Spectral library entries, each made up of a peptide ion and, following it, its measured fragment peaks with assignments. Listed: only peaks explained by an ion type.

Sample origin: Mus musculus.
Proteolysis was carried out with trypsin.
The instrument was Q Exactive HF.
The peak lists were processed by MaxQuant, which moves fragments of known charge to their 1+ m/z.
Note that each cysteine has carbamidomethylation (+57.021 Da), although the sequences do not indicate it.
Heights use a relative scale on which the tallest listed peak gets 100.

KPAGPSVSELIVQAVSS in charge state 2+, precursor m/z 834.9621
• 101.072 | 44 imm Q
• 175.072 | 8 y(2)-H2O
• 193.082 | 47 y(2)
• 258.145 | 10 int. AVS
• 274.140 | 4 y(3)-H2O
• 292.150 | 15 y(3)
• 297.192 | 7 b(3)
• 299.172 | 84 int. VQA
• 330.166 | 8 int. SEL
• 341.219 | 4 int. IVQ
• 398.240 | 4 int. VQAV
• 473.234 | 4 y(5)-H2O
• 483.767 | 5 b(10)++
• 509.273 | 3 int. PAGPSV
• 540.308 | 4 b(11)++
• 637.367 | 4 b(7)
• 653.870 | 4 b(13)++
• 689.391 | 17 b(14)++
• 724.396 | 4 b(8)
• 966.526 | 81 b(10)
• 1079.611 | 100 b(11)
• 1178.679 | 51 b(12)
• 1306.741 | 16 b(13)
Match probability: 0.99

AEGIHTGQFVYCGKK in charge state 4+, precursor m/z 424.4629
• 101.072 | 5 imm Q
• 102.056 | 31 imm E
• 110.072 | 16 imm H
• 120.081 | 100 imm F
• 129.103 | 42 y(1)-H2O
• 130.087 | 10 y(1)-NH3
• 133.043 | 6 imm C(cam)
• 136.076 | 57 imm Y
• 143.118 | 8 int. GI-CO
• 147.113 | 19 y(1)
• 171.113 | 3 int. GI
• 173.092 | 49 a(2)
• 186.124 | 16 int. GK
• 201.087 | 17 b(2)
• 239.114 | 5 int. HT
• 275.209 | 4 y(2)
• 308.172 | 3 int. GIH
• 324.102 | 9 int. YC
• 332.230 | 12 y(3)
• 346.155 | 6 int. CGK
• 492.261 | 26 y(4)
• 594.300 | 15 y(10)++
• 655.324 | 52 y(5)
• 754.393 | 8 y(6)
• 794.380 | 4 b(8)
• 901.461 | 4 y(7)
Match probability: 0.99